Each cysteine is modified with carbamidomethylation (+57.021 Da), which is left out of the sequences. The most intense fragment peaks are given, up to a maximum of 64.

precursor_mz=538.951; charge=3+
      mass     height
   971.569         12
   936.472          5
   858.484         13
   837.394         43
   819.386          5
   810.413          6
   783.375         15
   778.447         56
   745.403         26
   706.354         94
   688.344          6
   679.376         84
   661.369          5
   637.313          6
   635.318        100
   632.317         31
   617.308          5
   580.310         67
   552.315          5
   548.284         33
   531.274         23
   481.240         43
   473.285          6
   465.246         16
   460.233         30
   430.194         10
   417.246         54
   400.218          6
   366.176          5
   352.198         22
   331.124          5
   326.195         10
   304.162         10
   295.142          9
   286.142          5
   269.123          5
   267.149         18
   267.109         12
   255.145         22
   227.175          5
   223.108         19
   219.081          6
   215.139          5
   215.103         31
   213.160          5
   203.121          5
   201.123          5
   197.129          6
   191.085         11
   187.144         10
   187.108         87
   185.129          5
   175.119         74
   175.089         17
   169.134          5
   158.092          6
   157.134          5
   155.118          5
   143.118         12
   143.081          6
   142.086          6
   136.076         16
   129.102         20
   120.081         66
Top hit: TLHEVVVMASMLER
Estimated confidence: 99%
Runners-up: none in contention
Elemental formula: C69H119N19O21S2
Calculated mass: 1613.8269 Da
Bonds covered: 12 of 13
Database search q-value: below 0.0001
Measured neutral mass: 1613.831 Da
Stretches of unproven order: T1-L2
Fragment assignments:
158.092,y1-NH3
175.119,y1
187.144,a2
191.085,internal-SM-CO
197.129,b2-H2O
215.139,b2
219.081,internal-SM
267.109,internal-HE
304.162,y2
352.198,b3
366.176,internal-HEV
400.218,y3-NH3
417.246,y3
465.246,internal-HEVV
481.240,b4
548.284,y4
552.315,a5
580.310,b5
617.308,y5-H2O
635.318,y5
661.369,b6-H2O
679.376,b6
688.344,y6-H2O
706.354,y6
778.447,b7
819.386,y7-H2O
837.394,y7
936.472,y8

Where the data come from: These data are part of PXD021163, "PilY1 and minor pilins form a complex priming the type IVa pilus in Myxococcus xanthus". The sample was obtained from Myxococcus xanthus DK 1622. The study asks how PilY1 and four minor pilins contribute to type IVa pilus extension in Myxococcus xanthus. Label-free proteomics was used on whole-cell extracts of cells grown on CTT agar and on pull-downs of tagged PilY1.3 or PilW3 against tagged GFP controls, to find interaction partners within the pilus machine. Recorded for this sample: strain: DK1622 derivative. Digestion: trypsin. Which instrument? Q Exactive.